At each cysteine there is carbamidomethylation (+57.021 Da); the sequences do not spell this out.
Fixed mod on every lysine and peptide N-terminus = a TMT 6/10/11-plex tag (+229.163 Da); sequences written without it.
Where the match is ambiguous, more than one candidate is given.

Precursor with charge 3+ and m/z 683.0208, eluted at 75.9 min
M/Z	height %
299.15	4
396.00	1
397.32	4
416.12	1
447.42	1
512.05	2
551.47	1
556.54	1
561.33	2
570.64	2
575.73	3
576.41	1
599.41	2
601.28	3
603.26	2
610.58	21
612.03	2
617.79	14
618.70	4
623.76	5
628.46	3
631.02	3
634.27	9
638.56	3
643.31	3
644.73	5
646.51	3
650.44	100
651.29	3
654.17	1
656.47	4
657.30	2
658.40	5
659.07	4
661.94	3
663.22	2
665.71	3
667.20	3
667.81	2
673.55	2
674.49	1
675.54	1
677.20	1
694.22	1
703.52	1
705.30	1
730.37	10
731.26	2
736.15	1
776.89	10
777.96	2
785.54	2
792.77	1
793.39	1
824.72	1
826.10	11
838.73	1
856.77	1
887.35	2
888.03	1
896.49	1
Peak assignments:
| m/z | ion |
|---|---|
| 730.37 | y5 |
| 826.10 | y11^2 |
| 575.73 | b6^2 |
| 776.89 | y11-H3PO4^2 |
| 610.58 | b7-H3PO4^2 |
| 659.07 | b8-H3PO4^2 |
| 650.44 | prec-H3PO4^3 |
| 731.26 | y5+i |
Peptide matches:
* S[+79.9663]PAEVKS[+79.9663]PGEAK (0.98)
Formula: C75[13C]12H148N17[15N]3O31P2
Theoretical neutral mass: 2046.0408 Da
Precursor mass error: -0.1 ppm
Cleavages seen: 3 of 11
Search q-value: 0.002
Source protein: Neurofilament heavy polypeptide (Nefh, P19246)
Taxon: Mus musculus
Precursor neutral mass: 2046.041 Da
Order taken from the database: P2-K6, P8-K12

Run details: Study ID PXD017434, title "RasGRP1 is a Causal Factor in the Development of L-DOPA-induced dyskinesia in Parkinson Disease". The sample under study is from Mus musculus. Experimental condition: material: striatum; treatment: L-DOPA; extract: phosphopeptide enrichment (Fe-NTA). The proteins were cleaved with trypsin. Fragment spectra were generated by CID and measured on Orbitrap Fusion. Fragment m/z values are accurate only to about 0.5.